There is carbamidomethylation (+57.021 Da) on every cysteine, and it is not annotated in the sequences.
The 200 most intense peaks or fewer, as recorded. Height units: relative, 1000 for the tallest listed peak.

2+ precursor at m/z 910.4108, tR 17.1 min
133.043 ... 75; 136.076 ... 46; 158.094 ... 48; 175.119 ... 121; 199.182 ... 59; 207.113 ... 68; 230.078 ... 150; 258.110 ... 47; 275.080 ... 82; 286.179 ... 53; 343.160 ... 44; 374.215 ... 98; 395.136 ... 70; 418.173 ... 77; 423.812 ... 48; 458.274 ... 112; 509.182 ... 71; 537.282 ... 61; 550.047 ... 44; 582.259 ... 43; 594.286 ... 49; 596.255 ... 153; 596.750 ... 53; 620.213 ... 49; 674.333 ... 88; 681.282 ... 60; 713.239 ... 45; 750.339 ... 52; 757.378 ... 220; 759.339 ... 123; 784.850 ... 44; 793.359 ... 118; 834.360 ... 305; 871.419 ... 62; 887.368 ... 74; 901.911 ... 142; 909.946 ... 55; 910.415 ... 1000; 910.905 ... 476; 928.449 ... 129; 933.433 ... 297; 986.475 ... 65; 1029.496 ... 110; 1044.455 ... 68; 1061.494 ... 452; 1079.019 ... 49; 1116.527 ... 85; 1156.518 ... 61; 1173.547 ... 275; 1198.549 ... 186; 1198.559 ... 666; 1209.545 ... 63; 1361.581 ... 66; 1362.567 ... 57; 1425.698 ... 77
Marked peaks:
175.119 y1
374.215 y3
537.282 y4
674.333 y5
834.360 y6
933.433 y7
1061.494 y8
1198.549 y9
1425.698 y11
793.359 y12²⁺
395.136 b3
509.182 b4
759.339 b6
887.368 b7
158.094 y1-NH3
1044.455 y8-NH3
784.850 y12-NH3²⁺
207.113 a2
901.911 precursor-NH3²⁺
275.080 int(CN)
133.043 immonium C(cam)
136.076 immonium Y
Interpretation: AYCNIHQVCHYAQR, 0.99
Mods: only the fixed ones; Formula: C77H114N26O22S2; Precursor mass error: +1.5 ppm; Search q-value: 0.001; Species: Homo sapiens; Observed mass: 1818.807 Da

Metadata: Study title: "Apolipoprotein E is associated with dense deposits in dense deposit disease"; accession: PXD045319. Source organism: Homo sapiens. Experimental condition: material: laser-microdissected glomeruli (FFPE kidney biopsy). Proteolysis was carried out with trypsin.